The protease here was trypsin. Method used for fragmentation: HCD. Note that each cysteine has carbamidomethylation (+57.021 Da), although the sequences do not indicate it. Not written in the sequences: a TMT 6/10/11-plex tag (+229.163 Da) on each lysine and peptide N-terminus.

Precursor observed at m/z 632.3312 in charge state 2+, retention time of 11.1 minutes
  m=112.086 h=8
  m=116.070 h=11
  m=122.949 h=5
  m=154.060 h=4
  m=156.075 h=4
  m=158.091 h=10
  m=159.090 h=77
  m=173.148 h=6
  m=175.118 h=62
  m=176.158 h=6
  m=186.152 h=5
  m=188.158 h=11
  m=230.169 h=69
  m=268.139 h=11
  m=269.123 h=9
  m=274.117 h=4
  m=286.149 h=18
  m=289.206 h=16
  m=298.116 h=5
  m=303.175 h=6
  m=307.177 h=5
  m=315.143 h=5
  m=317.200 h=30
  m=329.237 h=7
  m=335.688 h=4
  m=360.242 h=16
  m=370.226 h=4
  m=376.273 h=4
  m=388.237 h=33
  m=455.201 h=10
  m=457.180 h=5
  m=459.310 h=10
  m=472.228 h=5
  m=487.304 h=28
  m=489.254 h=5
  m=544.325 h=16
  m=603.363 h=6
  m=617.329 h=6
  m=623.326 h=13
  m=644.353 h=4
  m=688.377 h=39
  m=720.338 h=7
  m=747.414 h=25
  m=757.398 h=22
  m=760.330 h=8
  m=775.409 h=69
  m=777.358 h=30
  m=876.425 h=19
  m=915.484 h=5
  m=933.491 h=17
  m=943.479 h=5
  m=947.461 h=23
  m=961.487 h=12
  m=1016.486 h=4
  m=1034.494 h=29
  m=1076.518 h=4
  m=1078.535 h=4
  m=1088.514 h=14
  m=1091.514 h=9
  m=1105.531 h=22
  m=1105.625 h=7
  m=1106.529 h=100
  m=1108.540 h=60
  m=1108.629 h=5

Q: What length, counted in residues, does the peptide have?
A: Peptide length = 10 residues.

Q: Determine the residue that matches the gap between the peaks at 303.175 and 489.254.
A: The peaks are 186.079 apart, matching tryptophan (W) with residue mass 186.079.

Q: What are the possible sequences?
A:
1. SAVGSGSWQR, 0.99

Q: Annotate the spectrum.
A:
112.086  Imm-R-NH3
158.091  y1-NH3
159.090  Imm-W
175.118  y1
230.169  cleaved tag
274.117  internal-SW
286.149  y2-NH3
289.206  a1
303.175  y2
315.143  internal-WQ
317.200  b1
360.242  a2
370.226  b2-H2O
388.237  b2
459.310  a3
472.228  y3-NH3
487.304  b3
489.254  y3
544.325  b4
623.326  prec-H2O++
688.377  b6
720.338  y6
747.414  a7
757.398  b7-H2O
760.330  y7-NH3
775.409  b7
777.358  y7
876.425  y8
933.491  a8
943.479  b8-H2O
947.461  y9
961.487  b8

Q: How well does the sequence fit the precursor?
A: From the calculated m/z, 632.3358, an error of -7.3 ppm follows.

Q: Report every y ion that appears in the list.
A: y1, y2, y3, y6, y7, y8 and y9.

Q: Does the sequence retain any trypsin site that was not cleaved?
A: No missed sites.

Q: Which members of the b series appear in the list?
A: b1, b2, b3, b4, b6, b7 and b8.